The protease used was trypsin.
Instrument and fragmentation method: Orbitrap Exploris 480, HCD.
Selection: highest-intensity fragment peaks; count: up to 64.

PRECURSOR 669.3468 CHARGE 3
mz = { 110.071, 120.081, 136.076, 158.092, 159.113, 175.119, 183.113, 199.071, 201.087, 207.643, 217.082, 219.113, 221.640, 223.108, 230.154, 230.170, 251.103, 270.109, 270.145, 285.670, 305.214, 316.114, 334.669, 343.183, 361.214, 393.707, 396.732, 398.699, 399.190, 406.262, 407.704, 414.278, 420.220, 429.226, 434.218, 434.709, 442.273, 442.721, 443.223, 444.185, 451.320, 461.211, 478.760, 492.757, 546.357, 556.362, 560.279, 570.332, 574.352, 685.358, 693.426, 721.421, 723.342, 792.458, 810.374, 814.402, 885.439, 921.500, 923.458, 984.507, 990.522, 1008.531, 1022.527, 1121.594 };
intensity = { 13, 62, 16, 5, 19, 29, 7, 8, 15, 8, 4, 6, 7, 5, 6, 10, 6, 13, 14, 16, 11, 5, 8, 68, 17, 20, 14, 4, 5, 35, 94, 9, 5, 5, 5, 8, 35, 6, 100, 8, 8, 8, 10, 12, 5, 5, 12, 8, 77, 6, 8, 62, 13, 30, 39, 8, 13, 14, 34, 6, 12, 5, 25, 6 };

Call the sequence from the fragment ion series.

The precursor appears at m/z 669.3468 with charge 3+; its neutral mass is 2005.019 Da.

y ions read from the C-terminal end; the starting point is water plus a proton (19.018):
y1 175.119: +156.101 = R
y? 461.211: +286.092 = an unassigned stretch
y? 560.279: +99.068 = V
y? 723.342: +163.063 = Y
y? 810.374: +87.032 = S
y? 923.458: +113.084 = L/I
y? 1022.527: +99.069 = V
y? 1121.594: +99.067 = V
Delta (MH+ - last y): 884.43 = an unassigned stretch

For the b series, read from the N-terminus and start from a proton (1.007):
b1 442.273: +441.266 = H with the terminal +304.21
b2 570.332: +128.059 = Q
b3 685.358: +115.026 = D
b4 814.402: +129.044 = E
b5 885.439: +71.037 = A
b6 984.507: +99.068 = V

That gives (+304.21)-HQDEAVVLSYV<286.092>R; these steps do not settle the rest. I and L are not distinguished.

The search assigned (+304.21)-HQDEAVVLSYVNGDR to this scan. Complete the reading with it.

286.092 Da is NGD, whose residues add up to 286.091.
Peptide mass: 2005.019 Da (calculated).

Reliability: 0.99
Peak labels:
110.071,imm(H)
136.076,imm(Y)
158.092,y1-NH3
175.119,y1
201.087,internal EA
221.640,b1 2+
223.108,internal SY-CO
251.103,internal SY
285.670,b2 2+
305.214,tag ion
316.114,internal DEA
334.669,b3-NH3 2+
343.183,b3 2+
398.699,b4-H2O 2+
399.190,b4-NH3 2+
407.704,b4 2+
414.278,a1
434.218,b5-H2O 2+
434.709,b5-NH3 2+
442.273,b1
443.223,b5 2+
444.185,y4-NH3
461.211,y4
492.757,b6 2+
560.279,y5
570.332,b2
685.358,b3
723.342,y6
810.374,y7
814.402,b4
885.439,b5
923.458,y8
984.507,b6
1022.527,y9
1121.594,y10